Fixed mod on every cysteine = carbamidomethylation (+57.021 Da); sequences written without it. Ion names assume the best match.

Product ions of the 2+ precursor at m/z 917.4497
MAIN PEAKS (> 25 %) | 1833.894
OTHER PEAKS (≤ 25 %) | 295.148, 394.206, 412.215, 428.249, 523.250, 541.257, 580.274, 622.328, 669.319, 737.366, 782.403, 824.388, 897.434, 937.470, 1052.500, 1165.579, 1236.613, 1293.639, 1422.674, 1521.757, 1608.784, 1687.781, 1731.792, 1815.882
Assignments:
  394.206 b5-H2O
  412.215 b5
  428.249 y4
  523.250 b6-H2O
  541.257 b6
  580.274 b7-H2O
  622.328 y6
  669.319 b8
  737.366 y7
  782.403 b9
  824.388 y8
  897.434 b10
  937.470 y9
  1052.500 y10
  1165.579 y11
  1236.613 y12
  1293.639 y13
  1422.674 y14
  1521.757 y15
  1608.784 y16
  1687.781 b18
  1833.894 parent
Candidate peptides:
* GPASVEGALDLSDGHPPSK (0.99)
Mods: none | Explained intensity: 96% | Backbone bonds with an ion: 13 of 18 | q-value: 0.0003 | Precursor neutral mass: 1832.885 Da | Order taken from the database: G1-A3, G14-H15, P16-S18

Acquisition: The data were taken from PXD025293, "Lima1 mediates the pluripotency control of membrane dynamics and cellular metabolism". Derived from Mus musculus. Sample conditions: treatment: proximity-dependent biotinylation of Lima1 interactors; extract: anti-biotin antibody enrichment of biotinylated peptides. Cleavage enzyme: trypsin. Acquisition was done on timsTOF Pro. Fragment m/z values are singly charged equivalents where a charge could be assigned, and as recorded otherwise.